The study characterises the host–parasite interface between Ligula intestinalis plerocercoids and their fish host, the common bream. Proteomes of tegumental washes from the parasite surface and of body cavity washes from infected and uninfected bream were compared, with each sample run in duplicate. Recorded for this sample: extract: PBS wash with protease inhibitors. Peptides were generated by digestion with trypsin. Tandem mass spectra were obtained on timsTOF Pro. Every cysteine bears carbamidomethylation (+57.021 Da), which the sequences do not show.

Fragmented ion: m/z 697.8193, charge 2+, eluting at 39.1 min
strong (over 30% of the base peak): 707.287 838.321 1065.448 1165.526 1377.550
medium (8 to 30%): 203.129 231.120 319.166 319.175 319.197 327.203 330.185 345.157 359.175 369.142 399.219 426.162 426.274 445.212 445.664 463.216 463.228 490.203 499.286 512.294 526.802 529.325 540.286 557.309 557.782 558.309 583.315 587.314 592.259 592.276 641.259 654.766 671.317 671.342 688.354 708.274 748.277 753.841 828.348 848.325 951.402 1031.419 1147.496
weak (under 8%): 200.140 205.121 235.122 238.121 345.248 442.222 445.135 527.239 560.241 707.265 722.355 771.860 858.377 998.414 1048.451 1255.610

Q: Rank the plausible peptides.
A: VMVNLMDESGN[Deamidated]GK
Match probability: 85%
Also possible: n/a

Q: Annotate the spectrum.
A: {"231.120": "b2+", "319.166": "y3+", "327.203": "internal VNL", "330.185": "b3+", "345.157": "internal MVN", "359.175": "internal NLM", "445.212": "y5-H2O+", "463.216": "y5+", "540.286": "b5-NH3+", "557.309": "b5+", "592.259": "y6+", "671.317": "b6-NH3+", "688.354": "b6+", "707.287": "y7+", "838.321": "y8+", "951.402": "y9+", "1065.448": "y10+", "1147.496": "y11-NH3+"}

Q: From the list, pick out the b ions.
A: b2, b3, b5 and b6.

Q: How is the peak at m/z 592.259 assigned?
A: The peak at m/z 592.259 comes from y6+, that is, the last 6 residues (ESGNGK), charge 1+.

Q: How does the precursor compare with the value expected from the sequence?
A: We calculate m/z 697.8182, so the error is +1.6 ppm.